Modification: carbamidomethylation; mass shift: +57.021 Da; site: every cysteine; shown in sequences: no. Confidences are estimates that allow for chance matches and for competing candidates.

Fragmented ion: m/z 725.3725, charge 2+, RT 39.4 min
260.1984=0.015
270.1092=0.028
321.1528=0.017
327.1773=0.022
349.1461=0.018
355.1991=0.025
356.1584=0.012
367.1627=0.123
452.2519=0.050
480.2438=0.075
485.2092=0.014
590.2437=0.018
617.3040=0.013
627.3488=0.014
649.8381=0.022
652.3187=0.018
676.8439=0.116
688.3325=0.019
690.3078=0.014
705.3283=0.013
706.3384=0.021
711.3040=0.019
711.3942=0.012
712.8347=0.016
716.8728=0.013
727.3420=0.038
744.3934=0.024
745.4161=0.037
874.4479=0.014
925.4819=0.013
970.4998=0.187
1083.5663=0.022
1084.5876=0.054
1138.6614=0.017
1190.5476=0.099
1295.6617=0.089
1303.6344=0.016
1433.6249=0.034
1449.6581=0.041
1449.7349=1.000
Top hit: PGPDLPEHFEALK - 0.99
Modifications: none | Error: +0.3 ppm | Matched intensity: 79% | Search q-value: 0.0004 | From protein: Hydroxyacylglutathione hydrolase (CCNA_00971, A0A0H3C530) | Taxon: Caulobacter vibrioides | Neutral mass: 1448.730 Da | Peptide ends: one end was not made by the enzyme
Annotated peaks:
260.1984=0.015 = y2
270.1092=0.028 = int(GPD)
321.1528=0.017 = unassigned
327.1773=0.022 = unassigned
349.1461=0.018 = b4-18
355.1991=0.025 = unassigned
356.1584=0.012 = unassigned
367.1627=0.123 = b4
452.2519=0.050 = a5
480.2438=0.075 = b5
485.2092=0.014 = unassigned
590.2437=0.018 = unassigned
617.3040=0.013 = unassigned
627.3488=0.014 = unassigned
649.8381=0.022 = unassigned
652.3187=0.018 = b12^2+
676.8439=0.116 = y12^2+
688.3325=0.019 = b7-18
690.3078=0.014 = unassigned
705.3283=0.013 = unassigned
706.3384=0.021 = b7
711.3040=0.019 = int(PEHFEA)
711.3942=0.012 = unassigned
712.8347=0.016 = unassigned
716.8728=0.013 = unassigned
727.3420=0.038 = unassigned
744.3934=0.024 = y6
745.4161=0.037 = unassigned
874.4479=0.014 = unassigned
925.4819=0.013 = unassigned
970.4998=0.187 = y8
1083.5663=0.022 = unassigned
1084.5876=0.054 = unassigned
1138.6614=0.017 = unassigned
1190.5476=0.099 = b11
1295.6617=0.089 = y11
1303.6344=0.016 = b12
1433.6249=0.034 = unassigned
1449.6581=0.041 = unassigned
1449.7349=1.000 = precursor

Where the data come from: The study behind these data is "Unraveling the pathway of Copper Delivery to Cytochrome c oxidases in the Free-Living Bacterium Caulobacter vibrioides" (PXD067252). Taxon: Caulobacter vibrioides NA1000. Sample details: strain: NA1000; material: whole cells. Protein digestion was performed with trypsin. Instrument of acquisition: timsTOF Pro.